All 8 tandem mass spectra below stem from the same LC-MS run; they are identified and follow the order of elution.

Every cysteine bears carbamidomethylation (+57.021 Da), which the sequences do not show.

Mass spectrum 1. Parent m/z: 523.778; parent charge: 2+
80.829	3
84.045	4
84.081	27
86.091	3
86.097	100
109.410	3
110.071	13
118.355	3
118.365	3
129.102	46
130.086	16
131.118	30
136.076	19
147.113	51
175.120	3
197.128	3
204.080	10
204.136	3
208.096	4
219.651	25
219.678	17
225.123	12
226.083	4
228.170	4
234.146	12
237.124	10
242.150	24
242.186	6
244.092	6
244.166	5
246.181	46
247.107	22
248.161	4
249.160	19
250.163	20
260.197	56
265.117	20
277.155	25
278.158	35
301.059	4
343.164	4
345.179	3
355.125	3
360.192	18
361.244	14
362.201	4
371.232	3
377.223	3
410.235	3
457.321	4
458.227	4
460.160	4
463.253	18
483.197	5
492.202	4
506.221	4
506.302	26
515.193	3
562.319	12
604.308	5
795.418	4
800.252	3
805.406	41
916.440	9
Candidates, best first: {"LQNEVTQSK": "confident, 99%"}
Fragment annotation: 86.097: L/I immonium; 147.113: y1; 129.102: y1-H2O; 805.406: y7; 84.081: K-NH3 immonium; 242.150: b2; 463.253: y4; 130.086: y1-NH3; 234.146: y2; 562.319: y5; 225.123: b2-NH3; 916.440: y8-NH3; 84.045: E-H2O immonium; 362.201: y3; 458.227: y8-H2O 2+; 343.164: internal NEV; 345.179: y3-NH3

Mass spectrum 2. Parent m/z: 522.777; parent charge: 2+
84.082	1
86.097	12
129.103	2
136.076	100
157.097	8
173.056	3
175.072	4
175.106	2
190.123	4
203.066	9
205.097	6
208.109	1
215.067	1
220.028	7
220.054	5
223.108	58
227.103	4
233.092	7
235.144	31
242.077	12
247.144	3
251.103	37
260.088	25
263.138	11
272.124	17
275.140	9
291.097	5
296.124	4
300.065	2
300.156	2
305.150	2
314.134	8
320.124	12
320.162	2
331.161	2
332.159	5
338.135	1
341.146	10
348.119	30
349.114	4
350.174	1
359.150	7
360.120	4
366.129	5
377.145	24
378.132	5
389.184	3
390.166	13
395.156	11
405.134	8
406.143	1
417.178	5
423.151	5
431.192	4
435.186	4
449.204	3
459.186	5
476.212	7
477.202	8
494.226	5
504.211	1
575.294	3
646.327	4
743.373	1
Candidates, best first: {"ADLVASGNAAR": "probable, 90%"}
Fragment annotation: 86.097: L/I immonium; 646.327: y7; 575.294: y6; 300.156: b3

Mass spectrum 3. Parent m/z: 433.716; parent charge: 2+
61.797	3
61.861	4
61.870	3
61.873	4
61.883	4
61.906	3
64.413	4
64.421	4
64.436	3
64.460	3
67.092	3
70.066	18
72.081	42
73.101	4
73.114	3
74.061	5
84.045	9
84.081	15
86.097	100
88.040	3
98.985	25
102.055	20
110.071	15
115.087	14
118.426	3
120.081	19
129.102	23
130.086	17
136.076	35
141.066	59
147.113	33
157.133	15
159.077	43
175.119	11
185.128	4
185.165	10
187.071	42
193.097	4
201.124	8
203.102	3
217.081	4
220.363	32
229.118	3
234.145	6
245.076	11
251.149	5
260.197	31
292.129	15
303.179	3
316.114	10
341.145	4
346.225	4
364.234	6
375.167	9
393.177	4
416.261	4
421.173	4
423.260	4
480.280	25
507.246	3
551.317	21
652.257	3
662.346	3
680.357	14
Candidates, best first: {"ADEAGYLK": "confident, 99%"}
Fragment annotation: 86.097: L/I immonium; 159.077: a2; 187.071: b2; 136.076: Y immonium; 147.113: y1; 260.197: y2; 480.280: y4; 129.102: y1-H2O; 551.317: y5; 102.055: E immonium; 130.086: y1-NH3; 84.081: K-NH3 immonium; 292.129: internal AGY; 680.357: y6; 245.076: internal DE; 316.114: b3; 84.045: E-H2O immonium; 423.260: y3; 217.081: internal DE-CO; 421.173: internal EAGY; 88.040: D immonium; 662.346: y6-H2O

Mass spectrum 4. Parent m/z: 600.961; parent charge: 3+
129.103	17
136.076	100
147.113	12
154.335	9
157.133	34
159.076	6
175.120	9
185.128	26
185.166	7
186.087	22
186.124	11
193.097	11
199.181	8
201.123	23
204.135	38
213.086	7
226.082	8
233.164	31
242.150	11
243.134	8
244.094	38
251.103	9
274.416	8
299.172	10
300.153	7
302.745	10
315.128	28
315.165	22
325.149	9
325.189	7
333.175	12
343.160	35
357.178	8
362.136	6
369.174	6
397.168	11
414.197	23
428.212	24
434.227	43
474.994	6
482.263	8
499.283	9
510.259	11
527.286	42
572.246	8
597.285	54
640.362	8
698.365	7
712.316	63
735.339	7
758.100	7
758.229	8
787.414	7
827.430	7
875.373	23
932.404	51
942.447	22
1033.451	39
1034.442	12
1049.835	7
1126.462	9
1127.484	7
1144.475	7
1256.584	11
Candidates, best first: {"IANEVLQTGYDYTEGK": "confident, 99%"}
Fragment annotation: 136.076: Y immonium; 712.316: y6; 597.285: y5; 932.404: y8; 434.227: y4; 527.286: b5; 1033.451: y9; 244.094: internal NE; 204.135: y2; 343.160: internal NEV; 157.133: a2; 315.128: internal ANE; 185.128: b2; 428.212: b4; 875.373: y7; 414.197: internal ANEV; 186.087: internal AN; 315.165: y3-H2O; 129.103: y1-H2O; 333.175: y3; 147.113: y1; 186.124: y2-H2O; 242.150: internal LQ; 1256.584: y11-H2O; 510.259: b5-NH3; 299.172: b3; 325.149: internal NEV-H2O; 640.362: b6; 572.246: y10-H2O 2+; 226.082: internal NE-H2O; 1144.475: y10-NH3; 159.076: internal TG

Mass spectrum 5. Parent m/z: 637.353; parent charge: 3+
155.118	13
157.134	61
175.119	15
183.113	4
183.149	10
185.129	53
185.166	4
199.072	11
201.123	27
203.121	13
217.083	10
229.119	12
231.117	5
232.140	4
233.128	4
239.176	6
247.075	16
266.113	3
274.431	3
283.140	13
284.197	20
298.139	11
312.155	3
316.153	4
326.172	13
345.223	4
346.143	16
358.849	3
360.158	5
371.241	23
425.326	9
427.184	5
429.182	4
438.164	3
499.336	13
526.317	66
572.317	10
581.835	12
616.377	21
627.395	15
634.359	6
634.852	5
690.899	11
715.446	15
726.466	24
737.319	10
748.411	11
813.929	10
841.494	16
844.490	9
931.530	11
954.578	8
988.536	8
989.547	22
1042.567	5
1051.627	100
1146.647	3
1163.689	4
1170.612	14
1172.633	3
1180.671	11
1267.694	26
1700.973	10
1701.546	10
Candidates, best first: {"ALVMDISEPLDVQKPVR": "confident, 99%"}
Fragment annotation: 1051.627: y9; 526.317: y9 2+; 157.134: a2; 185.129: b2; 201.123: internal IS; 1267.694: y11; 726.466: y6; 371.241: y3; 284.197: b3; 841.494: y7; 346.143: internal VMD; 247.075: internal MD; 627.395: y5; 175.119: y1; 326.172: internal PLD; 499.336: y4; 203.121: internal VM-CO; 581.835: y10-H2O 2+; 229.119: internal DI; 748.411: y13 2+; 298.139: internal DIS-H2O; 199.072: internal SE-H2O; 1180.671: y10; 690.899: y12 2+; 813.929: y14 2+; 217.083: internal SE; 954.578: y8; 634.359: y11 2+; 360.158: internal MDI; 231.117: internal VM; 183.113: internal IS-H2O; 316.153: internal DIS

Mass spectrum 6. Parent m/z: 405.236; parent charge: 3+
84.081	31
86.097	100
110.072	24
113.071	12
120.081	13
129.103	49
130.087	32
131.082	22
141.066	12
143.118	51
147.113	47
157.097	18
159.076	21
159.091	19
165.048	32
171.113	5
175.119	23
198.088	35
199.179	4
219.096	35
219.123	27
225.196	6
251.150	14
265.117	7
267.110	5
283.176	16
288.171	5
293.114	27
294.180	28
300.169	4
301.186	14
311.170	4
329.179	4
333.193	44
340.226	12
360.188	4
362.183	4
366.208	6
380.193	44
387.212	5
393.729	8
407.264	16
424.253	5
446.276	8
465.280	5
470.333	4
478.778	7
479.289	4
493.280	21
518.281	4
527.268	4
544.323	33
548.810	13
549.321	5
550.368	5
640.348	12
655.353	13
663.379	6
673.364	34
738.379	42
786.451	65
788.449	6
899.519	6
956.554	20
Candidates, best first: {"VGTGILEHLFK": "confident, 99%"}
Fragment annotation: 86.097: L/I immonium; 786.451: y6; 143.118: internal GI-CO; 129.103: a2; 147.113: y1; 380.193: internal LEH; 673.364: y5; 544.323: y4; 130.087: y1-NH3; 84.081: K-NH3 immonium; 294.180: y2; 110.072: H immonium; 131.082: internal GT-CO; 493.280: internal ILEH; 159.076: internal GT; 956.554: y8; 157.097: b2; 407.264: y3; 251.150: internal HL; 655.353: y5-H2O; 120.081: F immonium; 548.810: y10-H2O 2+; 141.066: internal GT-H2O; 393.729: y6 2+; 478.778: y8 2+; 171.113: internal GI; 267.110: internal EH; 329.179: internal GTGI; 362.183: internal LEH-H2O

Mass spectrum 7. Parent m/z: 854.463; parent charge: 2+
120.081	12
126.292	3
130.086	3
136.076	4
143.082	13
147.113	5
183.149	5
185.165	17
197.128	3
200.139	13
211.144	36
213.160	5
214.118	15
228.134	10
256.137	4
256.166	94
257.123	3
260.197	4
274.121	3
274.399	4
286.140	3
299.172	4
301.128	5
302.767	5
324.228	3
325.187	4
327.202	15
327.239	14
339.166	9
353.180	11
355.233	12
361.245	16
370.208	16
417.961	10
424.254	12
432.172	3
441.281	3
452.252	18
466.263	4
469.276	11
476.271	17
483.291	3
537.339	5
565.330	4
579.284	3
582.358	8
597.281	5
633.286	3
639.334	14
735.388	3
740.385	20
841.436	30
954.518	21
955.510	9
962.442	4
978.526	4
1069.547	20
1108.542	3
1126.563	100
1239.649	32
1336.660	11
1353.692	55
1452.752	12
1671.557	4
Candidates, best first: {"AALVNLGDLTTYDTIK": "confident, 99%"}
Fragment annotation: 1126.563: y10; 256.166: b3; 1353.692: y12; 1239.649: y11; 841.436: y7; 954.518: y8; 1069.547: y9; 740.385: y6; 452.252: b5-NH3; 476.271: y4; 185.165: internal LV-CO; 361.245: y3; 327.202: internal LVN; 214.118: internal VN; 639.334: y5; 327.239: a4; 143.082: b2; 200.139: internal NL-CO; 355.233: b4; 1452.752: y13; 1336.660: y12-NH3; 469.276: b5; 228.134: internal NL; 582.358: b6; 213.160: internal LV; 147.113: y1; 260.197: y2; 565.330: b6-NH3; 136.076: Y immonium; 1108.542: y10-H2O; 130.086: y1-NH3; 441.281: a5; 286.140: internal LGD

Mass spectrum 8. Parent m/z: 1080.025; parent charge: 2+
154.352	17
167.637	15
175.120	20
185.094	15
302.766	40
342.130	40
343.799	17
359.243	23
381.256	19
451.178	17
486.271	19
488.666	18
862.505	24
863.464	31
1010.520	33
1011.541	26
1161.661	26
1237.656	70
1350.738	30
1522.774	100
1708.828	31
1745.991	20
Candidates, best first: {"EGYTWGDINLFELFDALR": "probable, 90%"}
Fragment annotation: 1522.774: y13; 1237.656: y10; 1010.520: y8; 863.464: y7; 1350.738: y11; 359.243: y3; 175.120: y1; 451.178: b4

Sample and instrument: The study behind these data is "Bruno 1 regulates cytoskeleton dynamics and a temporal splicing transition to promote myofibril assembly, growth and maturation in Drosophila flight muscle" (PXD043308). In terms of species, the sample is from Drosophila melanogaster. Conditions of this sample: material: flight muscle. Digestion protease: trypsin. The instrument in this experiment was Q Exactive HF; ions were fragmented by HCD.